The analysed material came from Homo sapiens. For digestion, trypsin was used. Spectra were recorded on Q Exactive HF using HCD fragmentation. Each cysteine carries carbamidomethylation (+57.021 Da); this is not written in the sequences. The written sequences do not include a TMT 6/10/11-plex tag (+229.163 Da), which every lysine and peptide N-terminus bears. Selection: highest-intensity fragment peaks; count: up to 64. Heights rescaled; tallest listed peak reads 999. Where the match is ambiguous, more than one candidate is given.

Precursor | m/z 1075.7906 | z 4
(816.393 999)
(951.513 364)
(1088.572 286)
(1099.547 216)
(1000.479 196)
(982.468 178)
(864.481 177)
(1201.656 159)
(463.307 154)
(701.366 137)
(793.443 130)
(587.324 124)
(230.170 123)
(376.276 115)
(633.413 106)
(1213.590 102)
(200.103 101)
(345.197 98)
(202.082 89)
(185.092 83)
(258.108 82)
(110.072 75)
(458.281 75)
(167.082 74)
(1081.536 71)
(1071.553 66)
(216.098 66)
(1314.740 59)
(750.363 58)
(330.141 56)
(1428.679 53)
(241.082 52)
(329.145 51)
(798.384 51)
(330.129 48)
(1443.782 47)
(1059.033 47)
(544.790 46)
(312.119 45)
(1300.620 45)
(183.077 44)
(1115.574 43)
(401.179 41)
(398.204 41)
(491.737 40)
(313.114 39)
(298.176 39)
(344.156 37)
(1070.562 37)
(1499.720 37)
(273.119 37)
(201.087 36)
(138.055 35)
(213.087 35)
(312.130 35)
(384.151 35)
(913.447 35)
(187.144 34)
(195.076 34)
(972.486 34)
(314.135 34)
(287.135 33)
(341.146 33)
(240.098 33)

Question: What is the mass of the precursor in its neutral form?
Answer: 4299.133 Da, where the mass equals 4 times (m/z − 1.00728).

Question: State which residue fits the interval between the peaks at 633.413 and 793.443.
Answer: A residue mass of 160.031, that of cysteine (C) with carbamidomethylation, matches the observed gap of 160.030.

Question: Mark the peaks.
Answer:
376.276: y1+
463.307: y2+
633.413: y4+
793.443: y5+
864.481: y6+
951.513: y7+
1088.572: y8+
544.790: y8++
1201.656: y9+
1314.740: y10+
1443.782: y11+
345.197: b1+
458.281: b2+
587.324: b3+
701.366: b4+
816.393: b5+
913.447: b6+
1000.479: b7+
1099.547: b8+
1213.590: b9+
1300.620: b10+
1428.679: b11+
1499.720: b12+
1070.562: y8-H2O+
1071.553: y8-NH3+
798.384: b5-H2O+
982.468: b7-H2O+
1081.536: b8-H2O+
972.486: a7+
167.082: int(PS-H2O)
183.077: int(AE-H2O)
185.092: int(PS)
200.103: int(QA)
201.087: int(AE)
202.082: int(NS)
213.087: int(DP)
216.098: int(SQ)
240.098: int(QE-H2O)
258.108: int(QE)
273.119: int(ASN)
287.135: int(SQA)
312.119: int(AEE-H2O)
312.130: int(NSQ-H2O)
329.145: int(AQE)
330.129: int(AEE)
330.141: int(NSQ)
344.156: int(ASNA)
398.204: int(PSVN)
401.179: int(NSQA)
110.072: immonium H
230.170: intact tag

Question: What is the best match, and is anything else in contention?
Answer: DLENDPSVNSQAQETTIIASNAEEAEILHSACGLSK (confident)

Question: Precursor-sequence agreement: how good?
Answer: We calculate m/z 1075.7877, so the error is +2.7 ppm.

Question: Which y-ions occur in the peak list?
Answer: y1, y2, y4, y5, y6, y7, y8, y9, y10 and y11.